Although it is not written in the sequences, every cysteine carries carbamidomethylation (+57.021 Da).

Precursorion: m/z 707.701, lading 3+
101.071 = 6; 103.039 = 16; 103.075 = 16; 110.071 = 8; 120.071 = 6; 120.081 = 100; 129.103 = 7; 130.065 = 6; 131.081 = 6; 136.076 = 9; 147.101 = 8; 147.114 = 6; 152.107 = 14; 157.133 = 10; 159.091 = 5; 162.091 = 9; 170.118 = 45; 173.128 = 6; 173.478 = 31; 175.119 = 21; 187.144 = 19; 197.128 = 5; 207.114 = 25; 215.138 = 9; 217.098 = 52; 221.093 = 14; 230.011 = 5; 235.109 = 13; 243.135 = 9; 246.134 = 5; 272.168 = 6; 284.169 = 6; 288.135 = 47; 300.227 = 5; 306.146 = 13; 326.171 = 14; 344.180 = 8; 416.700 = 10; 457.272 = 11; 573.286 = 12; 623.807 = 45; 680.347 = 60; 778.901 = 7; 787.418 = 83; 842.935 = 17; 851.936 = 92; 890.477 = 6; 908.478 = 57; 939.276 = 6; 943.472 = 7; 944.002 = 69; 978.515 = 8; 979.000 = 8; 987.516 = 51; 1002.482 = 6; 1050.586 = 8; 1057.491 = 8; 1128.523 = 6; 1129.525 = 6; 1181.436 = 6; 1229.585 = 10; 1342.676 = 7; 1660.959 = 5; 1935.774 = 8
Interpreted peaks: 120.081: immonium F, 851.936: y13++, 787.418: y12++, 944.002: y15++, 680.347: y11++, 908.478: y14++, 217.098: b2-H2O, 987.516: y16++, 288.135: b3-H2O, 623.807: y10++, 207.114: a2, 175.119: y1, 187.144: LT-CO internal, 842.935: y13-H2O++, 326.171: EK(hib)-H2O internal, 306.146: b3, 235.109: b2, 573.286: y9++, 1229.585: y10-NH3, 416.700: y6++, 243.135: LE internal, 215.138: LT internal, 344.180: EK(hib) internal, 1057.491: y8-NH3, 978.515: y16-H2O++, 979.000: y16-NH3++, 778.901: y12-NH3++, 1342.676: y11-NH3, 1129.525: y9-NH3 M+1, 1128.523: y9-NH3, 197.128: LT-H2O internal
Assignment: FSALEK(hib)LTALEERENER (prob. 90%)
Mods: hydroxyisobutyrylation on K6
Formula: C91H149N25O33
Monoisotopic mass: 2120.0750 Da
Share of listed intensity explained: 74%
Cleavages seen: 10 of 16
Species: Mus musculus
Neutral mass: 2120.081 Da
Residues the ladder does not order: A9-E11, E12-E16

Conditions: Taxon: Mus musculus. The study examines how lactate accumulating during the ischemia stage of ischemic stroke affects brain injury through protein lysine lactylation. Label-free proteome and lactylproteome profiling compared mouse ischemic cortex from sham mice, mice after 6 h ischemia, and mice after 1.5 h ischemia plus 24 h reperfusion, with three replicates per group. Protease: trypsin. Precursors were fragmented using HCD; instrument: Q Exactive Plus.